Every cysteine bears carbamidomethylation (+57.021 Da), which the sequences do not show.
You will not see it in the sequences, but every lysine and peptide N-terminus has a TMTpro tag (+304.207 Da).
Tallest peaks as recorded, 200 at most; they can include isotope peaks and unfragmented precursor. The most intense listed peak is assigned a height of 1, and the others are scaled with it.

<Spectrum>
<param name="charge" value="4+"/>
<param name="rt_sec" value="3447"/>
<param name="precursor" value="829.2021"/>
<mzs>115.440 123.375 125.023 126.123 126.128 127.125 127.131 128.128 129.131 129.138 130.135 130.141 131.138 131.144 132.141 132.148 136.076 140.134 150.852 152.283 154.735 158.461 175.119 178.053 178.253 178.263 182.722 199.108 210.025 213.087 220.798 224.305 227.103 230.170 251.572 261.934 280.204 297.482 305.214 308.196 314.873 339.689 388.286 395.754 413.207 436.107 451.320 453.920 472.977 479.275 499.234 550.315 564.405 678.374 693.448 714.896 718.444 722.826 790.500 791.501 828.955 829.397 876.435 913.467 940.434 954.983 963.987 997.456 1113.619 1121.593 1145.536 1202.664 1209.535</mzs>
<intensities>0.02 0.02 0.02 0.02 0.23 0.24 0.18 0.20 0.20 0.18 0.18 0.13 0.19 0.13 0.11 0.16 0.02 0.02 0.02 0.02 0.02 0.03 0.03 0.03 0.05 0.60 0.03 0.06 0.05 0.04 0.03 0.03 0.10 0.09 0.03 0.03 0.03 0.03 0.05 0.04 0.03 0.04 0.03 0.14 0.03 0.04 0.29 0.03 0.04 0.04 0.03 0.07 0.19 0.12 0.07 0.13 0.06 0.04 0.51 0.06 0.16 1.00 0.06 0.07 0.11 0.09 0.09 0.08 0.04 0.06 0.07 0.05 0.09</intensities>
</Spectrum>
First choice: SSAQM[Oxidation]DGPDPSKTPSASAALPELK
How sure: very high, 99%
Could also be: none in contention
Modified residues: oxidation on M5
Calculated monoisotopic mass: 3312.7693 Da
Share of listed intensity explained: 60%
Bonds covered: 12 of 23
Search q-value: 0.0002
Source protein: Nicotinamide/nicotinic acid mononucleotide adenylyltransferase 3 (Nmnat3, Q99JR6)
Residues: 107-130
Species: Mus musculus
Neutral mass: 3312.779 Da
Order not shown by the fragments: S1-S2, M5-D6, P8-D9, P10-K12, P14-L20
Fragment ions:
- reporter ion, 126.12
- reporter ion, 126.13
- reporter ion, 127.13
- reporter ion, 127.13
- reporter ion, 128.13
- reporter ion, 129.13
- reporter ion, 129.14
- reporter ion, 130.14
- reporter ion, 130.14
- reporter ion, 131.14
- reporter ion, 131.14
- reporter ion, 132.14
- reporter ion, 132.15
- internal-TP, 199.11
- internal-PD, 213.09
- internal-PE, 227.10
- intact tag, 305.21
- y4++, 395.75
- y1, 451.32
- b2, 479.28
- b3, 550.32
- y2, 564.41
- b4, 678.37
- y3, 693.45
- internal-PSKT, 718.44
- y4, 790.50
- y4 isotope, 791.50
- b6-CH4SO, 876.44
- b12++, 913.47
- b6, 940.43
- b13-H2O++, 954.98
- b13++, 963.99
- b7, 997.46
- b9-CH4SO, 1145.54
- b9, 1209.54

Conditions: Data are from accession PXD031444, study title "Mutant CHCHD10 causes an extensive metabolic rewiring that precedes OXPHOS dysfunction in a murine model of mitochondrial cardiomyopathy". The sample was prepared from Mus musculus. The sample: material: heart. Proteins were digested with trypsin. Data were collected with HCD fragmentation on Orbitrap Fusion Lumos.